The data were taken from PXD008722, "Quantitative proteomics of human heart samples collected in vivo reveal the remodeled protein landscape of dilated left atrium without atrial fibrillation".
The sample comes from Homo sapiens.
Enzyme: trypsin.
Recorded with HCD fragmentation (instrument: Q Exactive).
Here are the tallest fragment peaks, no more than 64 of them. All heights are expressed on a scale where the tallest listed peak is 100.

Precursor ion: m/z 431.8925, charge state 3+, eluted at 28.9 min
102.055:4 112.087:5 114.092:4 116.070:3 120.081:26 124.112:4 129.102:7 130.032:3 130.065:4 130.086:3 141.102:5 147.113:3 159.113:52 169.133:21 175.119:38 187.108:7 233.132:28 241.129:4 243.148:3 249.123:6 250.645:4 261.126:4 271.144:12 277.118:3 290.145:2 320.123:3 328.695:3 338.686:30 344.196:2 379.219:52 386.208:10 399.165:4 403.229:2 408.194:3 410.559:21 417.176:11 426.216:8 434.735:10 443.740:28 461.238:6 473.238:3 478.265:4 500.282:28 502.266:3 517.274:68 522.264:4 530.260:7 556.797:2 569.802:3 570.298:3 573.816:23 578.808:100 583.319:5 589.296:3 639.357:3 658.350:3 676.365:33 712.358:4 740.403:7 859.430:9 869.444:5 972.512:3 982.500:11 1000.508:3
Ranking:
  M(+15.99)LFETRPLDR, probability 99%
Modified residues: oxidation on M1 | Elemental formula: C56H92N16O17S | Matched intensity: 49% | Bonds covered: 9 of 9 | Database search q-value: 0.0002 | From protein: Xin actin-binding repeat-containing protein 1 (XIRP1, Q702N8) | Position in protein: 193-202 | Neutral mass: 1292.656 Da | Order not fixed by the main ion series: none
Peak assignments: 102.055 [imm E], 112.087 [imm R-NH3], 120.081 [imm F], 175.119 [y1], 233.132 [a2], 249.123 [internal FE-CO], 250.645 [y4^2], 261.126 [b2], 277.118 [internal FE], 290.145 [y2], 328.695 [y5^2], 344.196 [b3-CH4SO], 379.219 [y6^2], 403.229 [y3], 408.194 [b3], 410.559 [parent-CH4SO^3], 426.216 [parent-NH3^3], 434.735 [y7-H2O^2], 443.740 [y7^2], 473.238 [b4-CH4SO], 500.282 [y4], 517.274 [y8^2], 573.816 [y9^2], 639.357 [y5-NH3], 740.403 [y6-NH3], 869.444 [y7-NH3]